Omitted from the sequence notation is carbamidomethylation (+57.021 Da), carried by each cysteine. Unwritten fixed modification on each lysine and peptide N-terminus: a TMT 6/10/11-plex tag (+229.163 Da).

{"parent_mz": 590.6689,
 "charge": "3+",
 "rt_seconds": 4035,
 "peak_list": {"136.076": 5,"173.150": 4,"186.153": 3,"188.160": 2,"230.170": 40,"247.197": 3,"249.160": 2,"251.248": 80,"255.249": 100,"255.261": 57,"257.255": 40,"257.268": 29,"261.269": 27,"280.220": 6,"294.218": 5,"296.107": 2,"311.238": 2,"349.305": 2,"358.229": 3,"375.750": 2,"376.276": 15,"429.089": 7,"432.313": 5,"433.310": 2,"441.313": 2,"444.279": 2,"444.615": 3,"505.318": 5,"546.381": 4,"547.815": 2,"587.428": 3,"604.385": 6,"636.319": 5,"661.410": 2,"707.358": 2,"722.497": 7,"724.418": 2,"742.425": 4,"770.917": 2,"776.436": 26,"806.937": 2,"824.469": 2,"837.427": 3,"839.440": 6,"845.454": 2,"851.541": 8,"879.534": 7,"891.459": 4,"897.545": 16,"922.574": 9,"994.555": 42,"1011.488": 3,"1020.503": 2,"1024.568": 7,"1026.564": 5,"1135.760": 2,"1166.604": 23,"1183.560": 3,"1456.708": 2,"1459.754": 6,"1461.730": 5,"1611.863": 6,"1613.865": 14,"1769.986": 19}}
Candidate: KYEN(deam)GDVEK
Reliability: 0.99
Molecular formula: C70[13C]12H131N14[15N]3O25; Mass error: +1.9 ppm; Measured neutral mass: 1768.985 Da; Residues the ladder does not order: G5-D6
Ions assigned:
mz,ion
376.276,y1
505.318,y2
604.385,y3
776.436,y5
891.459,y6
1020.503,y7
1183.560,y8
587.428,b1
294.218,b1²⁺
375.750,b2²⁺
879.534,b3
994.555,b4
1166.604,b6
722.497,a2
851.541,a3
1769.986,precursor
136.076,immonium Y
230.170,cleaved tag

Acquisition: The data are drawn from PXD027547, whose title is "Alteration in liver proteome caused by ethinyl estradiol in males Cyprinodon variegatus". The sample material stems from Cyprinodon variegatus. Protease: trypsin. Mass spectrometer: LTQ Orbitrap Elite.